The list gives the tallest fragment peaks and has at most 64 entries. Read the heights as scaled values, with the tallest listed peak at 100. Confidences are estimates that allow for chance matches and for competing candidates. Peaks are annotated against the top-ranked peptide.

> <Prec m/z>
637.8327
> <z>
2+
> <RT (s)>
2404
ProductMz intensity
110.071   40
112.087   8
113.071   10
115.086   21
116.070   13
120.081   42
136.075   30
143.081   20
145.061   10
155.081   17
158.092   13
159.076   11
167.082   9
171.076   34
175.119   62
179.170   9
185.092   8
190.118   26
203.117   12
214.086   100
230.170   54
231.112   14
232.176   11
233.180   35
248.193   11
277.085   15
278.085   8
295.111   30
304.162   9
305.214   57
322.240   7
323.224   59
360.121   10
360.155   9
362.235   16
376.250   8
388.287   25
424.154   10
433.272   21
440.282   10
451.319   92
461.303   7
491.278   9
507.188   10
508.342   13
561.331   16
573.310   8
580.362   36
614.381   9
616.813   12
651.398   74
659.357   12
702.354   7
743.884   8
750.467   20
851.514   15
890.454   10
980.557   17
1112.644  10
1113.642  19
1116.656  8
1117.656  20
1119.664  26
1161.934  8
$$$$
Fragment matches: {"y1": 451.319, "y2": 580.362, "y3": 651.398, "y4": 750.467, "y5": 851.514, "y6": 980.557, "b2": 295.111, "b3": 424.154, "b2-CH4SO": 231.112, "b3-CH4SO": 360.155, "b4-H2O": 507.188, "imm F": 120.081, "intact tag": 305.214}
Candidate peptides:
1) FM[Oxidation]ETVAEK[TMTpro] (confident, 99%)
Modifications: oxidation on M2 and a TMTpro tag on K8 | Formula: C50[13C]7H92N10[15N]2O18S | Calculated mass: 1273.6549 Da | Precursor mass error: -3.2 ppm | Matched intensity: 31% | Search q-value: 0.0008 | Protein: Clusterin (CLU, P10909)

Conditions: In terms of species, the sample is from Homo sapiens. Peptides were produced with trypsin as the protease. Instrument: Orbitrap Exploris 480 (fragmentation by HCD).